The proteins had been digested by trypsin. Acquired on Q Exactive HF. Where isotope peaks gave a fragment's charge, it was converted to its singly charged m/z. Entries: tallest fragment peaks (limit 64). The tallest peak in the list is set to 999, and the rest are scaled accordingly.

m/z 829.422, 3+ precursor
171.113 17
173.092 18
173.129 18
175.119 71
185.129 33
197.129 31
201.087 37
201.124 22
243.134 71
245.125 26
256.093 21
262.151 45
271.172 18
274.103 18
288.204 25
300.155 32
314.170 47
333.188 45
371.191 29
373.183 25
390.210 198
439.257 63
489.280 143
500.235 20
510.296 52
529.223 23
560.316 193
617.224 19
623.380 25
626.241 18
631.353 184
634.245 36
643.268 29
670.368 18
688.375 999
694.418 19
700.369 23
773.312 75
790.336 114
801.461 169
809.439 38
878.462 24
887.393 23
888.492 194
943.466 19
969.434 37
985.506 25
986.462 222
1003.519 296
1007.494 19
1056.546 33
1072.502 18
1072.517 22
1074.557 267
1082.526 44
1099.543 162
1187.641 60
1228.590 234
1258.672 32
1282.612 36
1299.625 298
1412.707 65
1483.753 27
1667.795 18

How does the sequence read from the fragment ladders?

For the precursor at m/z 829.422 in charge state 3+, the neutral mass is 2485.244 Da.

From a start of water plus a proton (19.018), the y ions read from the C-terminal end:
y1 175.119: +156.101 = R
y2 262.151: +87.032 = S
y3 333.188: +71.037 = A
y4 390.210: +57.022 = G
y5 489.280: +99.070 = V
y6 560.316: +71.036 = A
y7 631.353: +71.037 = A
y8 688.375: +57.022 = G
y9 801.461: +113.086 = L/I
y10 888.492: +87.031 = S
y11 1003.519: +115.027 = D
y12 1074.557: +71.038 = A
y13 1187.641: +113.084 = L/I
y14 1258.672: +71.031 = A
Remainder from the last y ion to MH+: 1227.58 = an unread stretch

b series, N-terminal residue first, counted from a proton (1.007):
b? 529.223: +528.216 = an unread stretch
b? 643.268: +114.045 = N
b? 790.336: +147.068 = F
b? 887.393: +97.057 = P
b? 986.462: +99.069 = V
b? 1099.543: +113.081 = L/I
b? 1228.590: +129.047 = E
b? 1299.625: +71.035 = A
b? 1412.707: +113.082 = L/I
b? 1483.753: +71.046 = A

Combined: (528.216 Da)NFPVLEALADSLGAAVGASR. These steps give only the mass of each gap. Mass does not tell L from I, so L stands for either.

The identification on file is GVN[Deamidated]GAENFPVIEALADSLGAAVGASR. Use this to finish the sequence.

The gap of 528.216 is GVN[Deamidated]GAE, calculated 528.218.
Its calculated mass is 2485.245 Da, and the precursor gives 2485.244.

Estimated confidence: highly likely
Interpreted peaks:
688.375  y8
1299.625  b13
1003.519  y11
1074.557  y12
1228.590  b12
986.462  b10
390.210  y4
888.492  y10
560.316  y6
631.353  y7
801.461  y9
1099.543  b11
489.280  y5
790.336  b8
773.312  b8-NH3
175.119  y1
243.134  int. IE
1412.707  b14
439.257  int. PVIE
1187.641  y13
510.296  int. PVIEA
314.170  int. IEA
262.151  y2
333.188  y3
1082.526  b11-NH3
201.087  int. AE
969.434  b10-NH3
185.129  int. AL
1056.546  y12-H2O
1258.672  y14
300.155  int. LAD
197.129  int. PV
371.191  int. ALAD
643.268  b7
1483.753  b15
245.125  y2-NH3
985.506  y11-H2O
373.183  y4-NH3
623.380  int. PVIEAL
887.393  b9
529.223  b6
201.124  int. SL
256.093  int. ADS-H2O
173.129  int. SL-CO
274.103  int. ADS
670.368  y8-H2O
1667.795  b17-H2O
173.092  int. AE-CO
626.241  b7-NH3
171.113  int. LG